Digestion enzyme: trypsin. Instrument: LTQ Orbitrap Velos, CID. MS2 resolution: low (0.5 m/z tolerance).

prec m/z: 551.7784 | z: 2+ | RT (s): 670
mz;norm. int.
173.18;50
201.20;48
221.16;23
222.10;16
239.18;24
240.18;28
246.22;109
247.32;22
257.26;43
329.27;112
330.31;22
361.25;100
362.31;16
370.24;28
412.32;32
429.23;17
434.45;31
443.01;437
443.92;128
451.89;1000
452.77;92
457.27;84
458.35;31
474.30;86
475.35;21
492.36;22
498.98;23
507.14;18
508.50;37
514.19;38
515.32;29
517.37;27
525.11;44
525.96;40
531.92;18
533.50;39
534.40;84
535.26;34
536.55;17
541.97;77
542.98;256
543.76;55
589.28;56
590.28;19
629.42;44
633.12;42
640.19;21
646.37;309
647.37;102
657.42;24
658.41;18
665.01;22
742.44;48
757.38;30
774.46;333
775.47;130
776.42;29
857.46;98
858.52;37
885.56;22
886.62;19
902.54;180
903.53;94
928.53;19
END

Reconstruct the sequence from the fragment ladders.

The precursor ion (m/z 551.7784, charge 2+) has a neutral mass of 1101.542 Da.

y ladder (C-terminus first), start = water + proton (19.018):
y2 246.22: +227.20 = a gap (could be A + R, or K/Q + V, or L/I + N, in either order)
y3 361.25: +115.03 = D
y4 474.30: +113.05 = L/I
y5 589.28: +114.98 = D
y6 646.37: +57.09 = G
y7 774.46: +128.09 = K/Q
y8 902.54: +128.08 = K/Q
Last y -> MH+ (whole peptide): 200.01 = a gap (could be A + E, or L/I + S, or T + V, in either order)

Series: b; read from: N-terminus; start: a proton (1.007):
b2 201.20: +200.19 = a gap (could be A + E, or L/I + S, or T + V, in either order)
b3 329.27: +128.07 = K/Q
b4 457.27: +128.00 = K/Q
b5 514.19: +56.92 = G
b7 742.44: +228.25 = a gap (could be D + L/I, or E + V, or M + P, or N + N, in either order)
b8 857.46: +115.02 = D
b9 928.53: +71.07 = A
From the last b ion to the whole peptide (MH+, less water): 156.01 = R

Partial sequence: {200.19}(K/Q)(K/Q)GDLDAR. I and L are not distinguished.

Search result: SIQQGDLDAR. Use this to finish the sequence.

SI weighs 200.116, for the gap of 200.19.
The whole peptide comes to 1101.541 Da, against 1101.542 measured.

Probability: 0.99
Fragment annotation:
451.89  y8^2
443.01  y8-H2O^2
774.46  y7
646.37  y6
542.98  precursor-H2O^2
902.54  y8
775.47  y7 M+1
329.27  b3
246.22  y2
647.37  y6 M+1
361.25  y3
857.46  b8
903.53  y8 M+1
474.30  y4
457.27  b4
589.28  y5
173.18  a2
742.44  b7
201.20  b2
514.19  b5
858.52  b8 M+1
458.35  b4 M+1
757.38  y7-NH3
885.56  y8-NH3
475.35  y4 M+1
590.28  y5 M+1
928.53  b9
362.31  y3 M+1